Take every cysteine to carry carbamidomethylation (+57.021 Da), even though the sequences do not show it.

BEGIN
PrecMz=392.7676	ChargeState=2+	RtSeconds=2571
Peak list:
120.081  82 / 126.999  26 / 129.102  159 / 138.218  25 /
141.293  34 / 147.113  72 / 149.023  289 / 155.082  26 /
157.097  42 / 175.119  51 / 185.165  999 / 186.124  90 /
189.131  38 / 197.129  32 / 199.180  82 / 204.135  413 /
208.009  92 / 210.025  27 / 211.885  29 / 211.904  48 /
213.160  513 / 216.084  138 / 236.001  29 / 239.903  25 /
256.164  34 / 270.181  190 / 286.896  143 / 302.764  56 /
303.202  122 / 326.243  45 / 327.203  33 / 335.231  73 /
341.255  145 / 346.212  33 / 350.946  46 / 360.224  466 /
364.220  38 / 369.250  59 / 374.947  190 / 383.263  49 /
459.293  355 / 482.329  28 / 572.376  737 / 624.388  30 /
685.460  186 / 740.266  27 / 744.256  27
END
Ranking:
1. VLLVGVGK (prob. 99%)
Modified residues: none
Calculated monoisotopic mass: 783.5218 Da
Error: -1.5 ppm
Share of listed intensity explained: 70%
Bond coverage: 7 of 7
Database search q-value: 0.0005
Fragment ions: y1+ (147.113), y2+ (204.135), y3+ (303.202), y4+ (360.224), y5+ (459.293), y6+ (572.376), y7+ (685.460), b2+ (213.160), b3+ (326.243), b5+ (482.329), y1-H2O+ (129.102), y2-H2O+ (186.124), a2+ (185.165), internal-VG (157.097), internal-VGV (256.164), internal-LVG (270.181), internal-LVGV (369.250), internal-LLVG (383.263)

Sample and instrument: Protein cleavage by trypsin.